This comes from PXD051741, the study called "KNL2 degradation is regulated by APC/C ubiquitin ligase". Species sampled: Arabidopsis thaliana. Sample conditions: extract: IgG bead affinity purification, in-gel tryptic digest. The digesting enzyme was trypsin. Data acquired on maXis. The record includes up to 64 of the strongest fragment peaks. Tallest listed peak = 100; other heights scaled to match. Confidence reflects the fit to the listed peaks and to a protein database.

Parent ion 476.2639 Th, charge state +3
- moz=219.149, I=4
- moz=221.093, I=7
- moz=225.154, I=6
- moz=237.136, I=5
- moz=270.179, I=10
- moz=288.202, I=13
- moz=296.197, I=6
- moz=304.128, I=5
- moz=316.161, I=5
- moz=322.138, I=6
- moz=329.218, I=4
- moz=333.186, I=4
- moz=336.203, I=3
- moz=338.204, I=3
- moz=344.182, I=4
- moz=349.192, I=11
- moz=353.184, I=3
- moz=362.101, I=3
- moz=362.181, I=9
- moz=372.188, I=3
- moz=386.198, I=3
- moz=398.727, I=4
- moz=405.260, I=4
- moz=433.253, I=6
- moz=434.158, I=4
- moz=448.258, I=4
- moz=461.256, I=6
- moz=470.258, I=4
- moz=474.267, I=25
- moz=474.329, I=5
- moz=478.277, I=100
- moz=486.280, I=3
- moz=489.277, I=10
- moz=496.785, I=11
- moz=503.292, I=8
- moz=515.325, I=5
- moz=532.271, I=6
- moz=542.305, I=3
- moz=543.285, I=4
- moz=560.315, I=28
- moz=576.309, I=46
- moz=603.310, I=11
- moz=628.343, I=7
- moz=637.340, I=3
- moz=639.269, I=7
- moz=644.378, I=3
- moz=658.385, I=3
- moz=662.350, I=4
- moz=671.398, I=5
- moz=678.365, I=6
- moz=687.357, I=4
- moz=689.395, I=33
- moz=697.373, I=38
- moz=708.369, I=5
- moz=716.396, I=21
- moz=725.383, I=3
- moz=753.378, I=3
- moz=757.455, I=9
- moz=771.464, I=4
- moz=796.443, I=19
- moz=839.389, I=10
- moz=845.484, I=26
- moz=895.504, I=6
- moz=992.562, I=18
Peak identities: 221.093 b2+ | 288.202 y2+ | 296.197 int PVV | 304.128 b3-H2O+ | 322.138 b3+ | 336.203 int VVH | 349.192 y7++ | 398.727 y8++ | 433.253 int PVVH | 448.258 y9++ | 470.258 p-H2O+++ | 496.785 y10++ | 503.292 y5+ | 532.271 b5+ | 542.305 y6-H2O+ | 543.285 y6-NH3+ | 560.315 y6+ | 697.373 y7+ | 796.443 y8+ | 895.504 y9+ | 992.562 y10+
Possible sequences:
1) YGTIPVVHGTGGLR [almost certain, 99%]
Modifications: none
Theoretical neutral mass: 1425.7728 Da
Precursor error: -2.1 ppm
Share of listed intensity explained: 32%
Bonds covered: 9 of 13
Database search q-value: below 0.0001
Measured neutral mass: 1425.770 Da